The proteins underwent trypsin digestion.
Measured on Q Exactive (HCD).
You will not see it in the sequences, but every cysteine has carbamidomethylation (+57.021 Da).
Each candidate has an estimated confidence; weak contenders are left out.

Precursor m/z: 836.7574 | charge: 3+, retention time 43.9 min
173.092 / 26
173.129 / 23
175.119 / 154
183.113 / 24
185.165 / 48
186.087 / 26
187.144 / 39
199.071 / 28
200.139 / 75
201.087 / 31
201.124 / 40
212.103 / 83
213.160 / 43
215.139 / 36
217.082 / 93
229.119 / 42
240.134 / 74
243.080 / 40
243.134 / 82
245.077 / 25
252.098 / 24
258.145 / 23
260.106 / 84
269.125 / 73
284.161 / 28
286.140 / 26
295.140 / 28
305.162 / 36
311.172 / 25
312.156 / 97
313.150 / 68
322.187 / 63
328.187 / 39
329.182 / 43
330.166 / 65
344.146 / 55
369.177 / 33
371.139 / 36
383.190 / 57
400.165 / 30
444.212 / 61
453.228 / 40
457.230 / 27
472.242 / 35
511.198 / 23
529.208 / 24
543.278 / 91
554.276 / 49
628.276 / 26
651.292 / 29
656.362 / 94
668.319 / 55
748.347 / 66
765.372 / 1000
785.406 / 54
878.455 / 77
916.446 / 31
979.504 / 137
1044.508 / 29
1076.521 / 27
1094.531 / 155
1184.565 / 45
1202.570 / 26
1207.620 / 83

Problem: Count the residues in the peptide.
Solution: Residues: 22.

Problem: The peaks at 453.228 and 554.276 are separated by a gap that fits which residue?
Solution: The interval measures 101.048 and matches threonine (T), residue mass 101.048.

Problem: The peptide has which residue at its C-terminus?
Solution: Arginine, R.

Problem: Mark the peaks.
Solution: {"175.119": "y1", "322.187": "y2", "453.228": "y3", "554.276": "y4", "668.319": "y5", "765.372": "y6", "383.190": "y6++", "878.455": "y7", "979.504": "y8", "1094.531": "y9", "1207.620": "y10", "200.139": "b2", "329.182": "b3", "444.212": "b4", "543.278": "b5", "656.362": "b6", "785.406": "b7", "916.446": "b8", "1044.508": "b9", "1202.570": "b11", "305.162": "y2-NH3", "651.292": "y5-NH3", "748.347": "y6-NH3", "1076.521": "y9-H2O", "183.113": "b2-NH3", "311.172": "b3-H2O", "312.156": "b3-NH3", "1184.565": "b11-H2O", "173.129": "internal TV-CO", "185.165": "internal VI-CO", "186.087": "internal QG", "187.144": "internal TL-CO", "199.071": "internal DT-H2O", "201.124": "internal TV", "212.103": "internal PN", "213.160": "internal VI", "215.139": "internal TL", "217.082": "internal DT", "229.119": "internal LD", "240.134": "internal KE-H2O", "243.134": "internal IE", "245.077": "internal ED", "258.145": "internal KE", "260.106": "internal MQ", "295.140": "internal PNT-H2O", "313.150": "internal PNT", "328.187": "internal DVI", "330.166": "internal LDT", "344.146": "internal EDV", "457.230": "internal EDVI", "472.242": "internal KEDV"}

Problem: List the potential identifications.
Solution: AKEDVIEMQGTVLDTLPNTMFR (prob. 0.99)

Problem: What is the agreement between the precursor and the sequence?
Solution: The error is +4.1 ppm, given a calculated m/z of 836.7539.